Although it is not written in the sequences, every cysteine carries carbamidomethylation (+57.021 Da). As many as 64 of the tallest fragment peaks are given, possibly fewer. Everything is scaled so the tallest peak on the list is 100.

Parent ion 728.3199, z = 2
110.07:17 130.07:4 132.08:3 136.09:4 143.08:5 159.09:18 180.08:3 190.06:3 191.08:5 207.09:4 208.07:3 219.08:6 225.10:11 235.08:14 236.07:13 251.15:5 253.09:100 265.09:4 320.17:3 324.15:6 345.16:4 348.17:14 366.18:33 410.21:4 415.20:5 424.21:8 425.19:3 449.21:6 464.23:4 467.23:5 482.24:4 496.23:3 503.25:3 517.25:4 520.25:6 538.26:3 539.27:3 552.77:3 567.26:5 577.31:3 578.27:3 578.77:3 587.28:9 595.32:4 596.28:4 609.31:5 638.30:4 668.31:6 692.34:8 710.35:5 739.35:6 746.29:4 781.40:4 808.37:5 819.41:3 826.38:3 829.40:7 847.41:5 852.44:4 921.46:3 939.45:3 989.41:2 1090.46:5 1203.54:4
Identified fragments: 265.09 -> y2+; 746.29 -> y6+; 989.41 -> y9+; 1090.46 -> y10+; 1203.54 -> y11+; 253.09 -> b2+; 366.18 -> b3+; 467.23 -> b4+; 538.26 -> b5+; 710.35 -> b7+; 847.41 -> b8+; 424.21 -> b8++; 517.25 -> b9++; 552.77 -> b10++; 596.28 -> b11++; 235.08 -> b2-H2O+; 348.17 -> b3-H2O+; 449.21 -> b4-H2O+; 520.25 -> b5-H2O+; 692.34 -> b7-H2O+; 829.40 -> b8-H2O+; 415.20 -> b8-H2O++; 587.28 -> b11-H2O++; 225.10 -> a2+; 819.41 -> a8+; 143.08 -> AA internal; 191.08 -> SM-CO internal; 219.08 -> SM internal; 251.15 -> HL internal; 324.15 -> HW internal; 345.16 -> WAS internal; 425.19 -> THW internal; 496.23 -> ATHW internal; 110.07 -> imm(H); 159.09 -> imm(W)
Ranked matches:
- DHLTAATHWASMD | 99%
PTMs: none; Calculated monoisotopic mass: 1454.6249 Da; Precursor mass error: +0.3 ppm; Explained intensity: 74%; Bond coverage: 9 of 12; Protein match: C-terminal-binding protein 1 (CTBP1, Q13363); Residues: 354-366; Neutral mass: 1454.625 Da; Residues whose order the peaks leave open: D1-H2, A6-T7, M12-D13

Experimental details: The sample material stems from Homo sapiens. Note that fragmentation was by HCD.